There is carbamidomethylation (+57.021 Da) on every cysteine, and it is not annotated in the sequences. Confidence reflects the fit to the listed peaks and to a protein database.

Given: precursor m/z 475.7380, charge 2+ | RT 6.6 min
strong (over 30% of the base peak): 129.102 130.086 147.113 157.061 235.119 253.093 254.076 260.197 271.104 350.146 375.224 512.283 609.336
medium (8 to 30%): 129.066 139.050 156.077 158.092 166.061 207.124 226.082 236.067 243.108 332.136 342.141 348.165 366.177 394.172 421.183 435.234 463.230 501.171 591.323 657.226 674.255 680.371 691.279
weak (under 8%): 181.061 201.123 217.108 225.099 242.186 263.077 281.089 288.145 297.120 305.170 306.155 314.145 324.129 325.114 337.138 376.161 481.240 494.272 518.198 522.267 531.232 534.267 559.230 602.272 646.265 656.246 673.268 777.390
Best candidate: (+27.99)-QNAPHDIK
Match confidence: leaning, 75%
Peak assignments:
271.104 → b2
350.146 → PHD internal
253.093 → b2-H2O
147.113 → y1
235.119 → PH internal
260.197 → y2
609.336 → y5
157.061 → b1
129.102 → y1-H2O
130.086 → y1-NH3
375.224 → y3
254.076 → b2-NH3
512.283 → y4
129.066 → a1
394.172 → b7-NH3²⁺
463.230 → PHDI internal
674.255 → b6-NH3
421.183 → b4-H2O
342.141 → b3
207.124 → PH-CO internal
691.279 → b6
680.371 → y6
366.177 → HDI internal
591.323 → y5-H2O
243.108 → a2
242.186 → y2-H2O
325.114 → b3-NH3
673.268 → b6-H2O
324.129 → b3-H2O
777.390 → y7-NH3
305.170 → y5²⁺
337.138 → b6-H2O²⁺
314.145 → a3
306.155 → APH internal
559.230 → b5-NH3
494.272 → y4-H2O

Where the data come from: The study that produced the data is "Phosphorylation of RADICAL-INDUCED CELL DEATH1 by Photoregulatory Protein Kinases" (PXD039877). Biological source: Arabidopsis thaliana. Digested with trypsin. The mass spectrometer used was Q Exactive HF, with HCD as the fragmentation method.